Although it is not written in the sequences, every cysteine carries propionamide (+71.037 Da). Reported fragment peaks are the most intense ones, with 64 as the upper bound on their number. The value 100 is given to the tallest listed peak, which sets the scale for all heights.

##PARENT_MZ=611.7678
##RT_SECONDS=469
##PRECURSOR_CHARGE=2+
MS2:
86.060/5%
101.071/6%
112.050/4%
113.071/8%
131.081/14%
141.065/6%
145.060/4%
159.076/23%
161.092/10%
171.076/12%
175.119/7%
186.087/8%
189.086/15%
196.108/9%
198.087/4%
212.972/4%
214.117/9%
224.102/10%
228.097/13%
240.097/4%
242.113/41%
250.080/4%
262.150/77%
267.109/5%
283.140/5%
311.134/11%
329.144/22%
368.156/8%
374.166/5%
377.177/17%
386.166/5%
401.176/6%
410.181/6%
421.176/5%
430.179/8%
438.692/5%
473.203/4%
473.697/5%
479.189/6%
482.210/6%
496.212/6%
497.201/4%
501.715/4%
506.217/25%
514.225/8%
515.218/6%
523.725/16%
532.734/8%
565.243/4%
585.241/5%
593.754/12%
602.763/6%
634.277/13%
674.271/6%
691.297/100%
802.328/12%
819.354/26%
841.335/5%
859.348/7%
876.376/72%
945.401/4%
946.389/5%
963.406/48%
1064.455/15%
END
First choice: GTTSGQGQEDSR, confident, 99%
Chemical formula: C45H75N17O23
Monoisotopic mass: 1221.5222 Da
Precursor error: -0.9 ppm
Explained intensity: 81%
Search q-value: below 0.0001
Order not shown by the fragments: G1-T2
Peak annotations: imm(Q) (101.071) | a2 (131.081) | b2-18 (141.065) | internal SG (145.060) | b2 (159.076) | internal TS-28 (161.092) | internal TS-18 (171.076) | y1 (175.119) | internal GQ (186.087) | internal TS (189.086) | b3-18 (242.113) | y2 (262.150) | b4-18 (329.144) | internal TSGQ (374.166) | y3 (377.177) | b5-18 (386.166) | y7-18^2+ (401.176) | y7^2+ (410.181) | y8-17^2+ (430.179) | y8^2+ (438.692) | y9-18^2+ (473.203) | y9-17^2+ (473.697) | y9^2+ (482.210) | y4 (506.217) | b6-18 (514.225) | y10-18^2+ (523.725) | y10^2+ (532.734) | prec-18^2+ (602.763) | y5 (634.277) | y6-17 (674.271) | y6 (691.297) | y7-17 (802.328) | y7 (819.354) | y8-17 (859.348) | y8 (876.376) | y9-18 (945.401) | y9-17 (946.389) | y9 (963.406) | y10 (1064.455)

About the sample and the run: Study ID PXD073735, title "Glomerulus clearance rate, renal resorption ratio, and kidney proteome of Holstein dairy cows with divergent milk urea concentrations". The biological material was derived from Bos taurus. Conditions of this sample: strain: German Holstein; material: kidney cortex and medulla; medium: total mixed ration, 15% crude protein. The protease used was trypsin. Measurements were performed with Q Exactive HF as the instrument.